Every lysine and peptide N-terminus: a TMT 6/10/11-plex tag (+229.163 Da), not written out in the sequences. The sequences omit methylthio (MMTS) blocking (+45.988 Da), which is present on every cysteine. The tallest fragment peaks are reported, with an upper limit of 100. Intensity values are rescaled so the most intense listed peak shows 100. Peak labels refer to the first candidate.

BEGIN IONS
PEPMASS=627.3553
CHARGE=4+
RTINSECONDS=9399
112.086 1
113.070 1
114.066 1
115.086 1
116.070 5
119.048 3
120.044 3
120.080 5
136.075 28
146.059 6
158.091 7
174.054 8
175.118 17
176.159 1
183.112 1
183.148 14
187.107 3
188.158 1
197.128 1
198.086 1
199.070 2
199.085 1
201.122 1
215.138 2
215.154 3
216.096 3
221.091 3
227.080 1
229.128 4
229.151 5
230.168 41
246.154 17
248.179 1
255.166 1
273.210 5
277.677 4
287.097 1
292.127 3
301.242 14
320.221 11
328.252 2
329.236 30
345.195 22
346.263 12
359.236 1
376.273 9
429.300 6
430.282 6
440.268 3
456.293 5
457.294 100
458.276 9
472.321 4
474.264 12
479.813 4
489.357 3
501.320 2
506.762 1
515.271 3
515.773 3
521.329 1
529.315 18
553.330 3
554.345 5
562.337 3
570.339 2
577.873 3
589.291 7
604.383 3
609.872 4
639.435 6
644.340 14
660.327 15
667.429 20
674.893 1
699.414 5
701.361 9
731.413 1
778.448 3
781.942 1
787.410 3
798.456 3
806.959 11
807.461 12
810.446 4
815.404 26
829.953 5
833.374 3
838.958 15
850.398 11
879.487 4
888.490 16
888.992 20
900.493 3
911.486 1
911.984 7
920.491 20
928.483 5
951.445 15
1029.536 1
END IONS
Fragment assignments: 457.294: b2; 230.168: cleaved tag; 329.236: b1; 136.075: immonium Y; 920.491: y14 2+; 667.429: b4; 888.992: y14-CH4SO 2+ isotope; 246.154: y2; 175.118: y1; 888.490: y14-CH4SO 2+; 838.958: y13 2+; 301.242: a1; 807.461: y13-CH4SO 2+ isotope; 806.959: y13-CH4SO 2+; 158.091: y1-NH3; 589.291: internal-PIYGGT; 911.984: y14-NH3 2+; 639.435: a4; 429.300: a2; 554.345: b3; 829.953: y13-H2O 2+; 699.414: y10-CH4SO 2+; 810.446: y12 2+; 472.321: y4; 479.813: y6 2+; 229.128: y2-NH3; 609.872: y8 2+; 778.448: y12-CH4SO 2+; 553.330: y7 2+; 577.873: y8-CH4SO 2+; 440.268: b2-NH3; 216.096: internal-TN; 221.091: internal-YG; 781.942: y11 2+; 521.329: y7-CH4SO 2+; 731.413: y10 2+; 112.086: immonium R-NH3; 911.486: y14-H2O 2+; 198.086: internal-TN-H2O; 359.236: y3
Top hit: VQPIYGGTNEIM[+15.9949]KELIAR, 99%
Formula: C106[13C]8H190N26[15N]2O32S | Error: -4.4 ppm | Share of listed intensity explained: 58% | Cleavages seen: 15 of 17 | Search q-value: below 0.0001 | Measured neutral mass: 2505.392 Da

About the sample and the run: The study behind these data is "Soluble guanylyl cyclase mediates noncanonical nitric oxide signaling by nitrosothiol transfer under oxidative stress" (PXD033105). Species in the dataset: Mus musculus and Rattus norvegicus. Digestion was done with trypsin. The peptides were measured on Q Exactive HF.